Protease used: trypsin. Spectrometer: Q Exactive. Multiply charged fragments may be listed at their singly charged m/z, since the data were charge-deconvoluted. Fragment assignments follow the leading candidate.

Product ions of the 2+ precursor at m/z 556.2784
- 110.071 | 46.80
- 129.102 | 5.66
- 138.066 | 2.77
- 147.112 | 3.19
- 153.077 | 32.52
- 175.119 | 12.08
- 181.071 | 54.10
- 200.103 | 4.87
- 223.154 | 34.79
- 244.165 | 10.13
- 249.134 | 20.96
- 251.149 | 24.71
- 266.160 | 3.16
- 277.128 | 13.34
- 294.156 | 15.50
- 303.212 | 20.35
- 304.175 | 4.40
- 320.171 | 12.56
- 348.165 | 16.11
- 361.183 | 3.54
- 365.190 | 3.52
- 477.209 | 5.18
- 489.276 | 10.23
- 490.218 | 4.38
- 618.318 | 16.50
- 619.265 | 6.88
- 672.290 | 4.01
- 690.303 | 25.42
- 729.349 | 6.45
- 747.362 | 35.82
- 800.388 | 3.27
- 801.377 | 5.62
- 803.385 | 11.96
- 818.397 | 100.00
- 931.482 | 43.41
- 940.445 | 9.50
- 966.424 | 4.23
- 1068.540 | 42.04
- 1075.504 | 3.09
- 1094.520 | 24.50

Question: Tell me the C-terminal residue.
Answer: K, lysine.

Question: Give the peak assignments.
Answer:
147.112,y1+
303.212,y2+
489.276,y4+
618.318,y5+
747.362,y6+
818.397,y7+
931.482,y8+
181.071,b1+
294.156,b2+
365.190,b3+
129.102,y1-H2O+
729.349,y6-H2O+
800.388,y7-H2O+
801.377,y7-NH3+
153.077,a1+
266.160,a2+
110.071,H immonium

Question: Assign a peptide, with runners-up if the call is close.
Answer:
1. [Carbamyl]-HIAEEADRK: very likely, 85%

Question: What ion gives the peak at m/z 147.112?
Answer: Ion y1+ is the peak at m/z 147.112: the last residue (K), charge 1+.

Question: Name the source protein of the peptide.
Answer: Tropomyosin alpha-3 chain (TPM3, P06753), residues 154 to 162; the same sequence is also encoded elsewhere (other genes: 1).